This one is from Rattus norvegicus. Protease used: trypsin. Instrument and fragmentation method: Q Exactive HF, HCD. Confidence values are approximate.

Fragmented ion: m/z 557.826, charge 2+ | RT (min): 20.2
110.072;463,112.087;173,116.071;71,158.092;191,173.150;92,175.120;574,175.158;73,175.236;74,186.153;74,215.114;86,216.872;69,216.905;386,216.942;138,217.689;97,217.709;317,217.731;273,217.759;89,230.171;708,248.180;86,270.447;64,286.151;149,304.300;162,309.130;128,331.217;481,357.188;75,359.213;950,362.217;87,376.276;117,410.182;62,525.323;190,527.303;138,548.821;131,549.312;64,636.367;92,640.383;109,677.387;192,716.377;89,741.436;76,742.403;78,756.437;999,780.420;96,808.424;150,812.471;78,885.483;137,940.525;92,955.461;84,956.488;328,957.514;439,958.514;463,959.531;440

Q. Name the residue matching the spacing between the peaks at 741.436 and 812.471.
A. Peak-to-peak difference 71.035; matches alanine (A), residue mass 71.037.

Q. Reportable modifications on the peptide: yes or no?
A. Yes (a TMT 6/10/11-plex tag on the N-terminus).

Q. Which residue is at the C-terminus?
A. Arginine [R].

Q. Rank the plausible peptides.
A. [TMT6plex]-EPALTAAGR, 0.98

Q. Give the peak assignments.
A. 112.087 = immonium R-NH3; 158.092 = y1-NH3; 175.120 = y1; 215.114 = y2-NH3; 230.171 = intact tag; 286.151 = y3-NH3; 331.217 = a1; 357.188 = y4-NH3; 359.213 = b1; 527.303 = b3; 548.821 = parent-H2O++; 549.312 = parent-NH3++; 640.383 = b4; 741.436 = b5; 756.437 = y8; 812.471 = b6; 940.525 = b8